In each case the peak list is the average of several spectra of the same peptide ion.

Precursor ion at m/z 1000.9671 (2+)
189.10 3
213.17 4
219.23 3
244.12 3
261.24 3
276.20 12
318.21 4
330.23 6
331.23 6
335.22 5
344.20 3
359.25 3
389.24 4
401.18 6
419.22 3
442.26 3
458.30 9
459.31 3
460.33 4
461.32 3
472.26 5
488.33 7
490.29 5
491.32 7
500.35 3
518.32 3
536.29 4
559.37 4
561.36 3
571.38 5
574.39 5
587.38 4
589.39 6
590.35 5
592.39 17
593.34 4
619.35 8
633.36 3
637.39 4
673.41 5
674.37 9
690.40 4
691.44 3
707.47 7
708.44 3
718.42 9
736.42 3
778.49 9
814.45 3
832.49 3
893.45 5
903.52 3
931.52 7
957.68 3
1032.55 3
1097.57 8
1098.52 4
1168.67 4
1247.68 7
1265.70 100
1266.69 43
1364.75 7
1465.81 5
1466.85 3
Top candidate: FAGMETVPAGFDADTGVTSK (firm)
Modifications: none
Calculated monoisotopic mass: 1999.9197 Da
Peak labels: [(335.22, "y3"), (491.32, "y5"), (592.39, "y6"), (707.47, "y7"), (778.49, "y8"), (893.45, "y9"), (1097.57, "y11"), (1168.67, "y12"), (1265.70, "y13"), (633.36, "y13(2+)"), (1364.75, "y14"), (1465.81, "y15"), (219.23, "b2"), (276.20, "b3"), (536.29, "b5"), (637.39, "b6"), (736.42, "b7"), (318.21, "y3-NH3"), (574.39, "y6-H2O"), (690.40, "y7-NH3"), (1247.68, "y13-H2O"), (389.24, "b4-H2O"), (518.32, "b5-H2O"), (619.35, "b6-H2O"), (718.42, "b7-H2O"), (593.34, "y6 M+1"), (1098.52, "y11 M+1"), (1266.69, "y13 M+1"), (1466.85, "y15 M+1")]

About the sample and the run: Organism: Zea mays. The data were collected using HCD fragmentation. Fragment tolerance: 0.5 m/z.